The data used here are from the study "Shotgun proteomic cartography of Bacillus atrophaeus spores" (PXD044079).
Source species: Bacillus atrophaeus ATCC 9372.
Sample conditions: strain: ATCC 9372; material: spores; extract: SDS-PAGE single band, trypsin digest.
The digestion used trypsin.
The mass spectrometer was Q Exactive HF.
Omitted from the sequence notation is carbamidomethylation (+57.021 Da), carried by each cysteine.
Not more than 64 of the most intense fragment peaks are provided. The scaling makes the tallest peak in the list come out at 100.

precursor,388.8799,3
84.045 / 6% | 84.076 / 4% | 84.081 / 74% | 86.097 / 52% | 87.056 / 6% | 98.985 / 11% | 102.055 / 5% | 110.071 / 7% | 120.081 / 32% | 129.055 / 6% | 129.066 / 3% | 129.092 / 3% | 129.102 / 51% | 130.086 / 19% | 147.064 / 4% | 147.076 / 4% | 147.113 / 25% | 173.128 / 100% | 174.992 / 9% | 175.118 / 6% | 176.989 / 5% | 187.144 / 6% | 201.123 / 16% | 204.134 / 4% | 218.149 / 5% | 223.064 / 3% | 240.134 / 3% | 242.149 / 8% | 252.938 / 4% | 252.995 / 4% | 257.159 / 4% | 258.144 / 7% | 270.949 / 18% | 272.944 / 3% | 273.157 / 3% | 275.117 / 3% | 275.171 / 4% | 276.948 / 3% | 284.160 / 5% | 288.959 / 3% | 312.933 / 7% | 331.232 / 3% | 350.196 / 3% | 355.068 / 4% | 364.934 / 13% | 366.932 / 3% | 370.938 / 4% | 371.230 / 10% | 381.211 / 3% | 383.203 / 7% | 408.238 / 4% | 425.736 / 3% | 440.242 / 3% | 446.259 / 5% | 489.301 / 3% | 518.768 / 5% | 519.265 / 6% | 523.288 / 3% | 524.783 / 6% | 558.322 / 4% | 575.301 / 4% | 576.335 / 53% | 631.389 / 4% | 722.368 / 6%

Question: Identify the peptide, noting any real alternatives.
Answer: KGEKFEDLAK
Reliability: almost certain, 98%

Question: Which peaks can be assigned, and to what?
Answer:
84.045 → Imm-E-H2O
84.081 → Imm-K-NH3
86.097 → Imm-L/I
102.055 → Imm-E
120.081 → Imm-F
129.102 → y1-H2O
130.086 → y1-NH3
147.113 → y1
201.123 → y2-NH3
218.149 → y2
284.160 → y7+++
331.232 → y3
383.203 → precursor-NH3+++
425.736 → y7++
446.259 → y4
518.768 → y9++
519.265 → y9++ iso1
575.301 → y5
722.368 → y6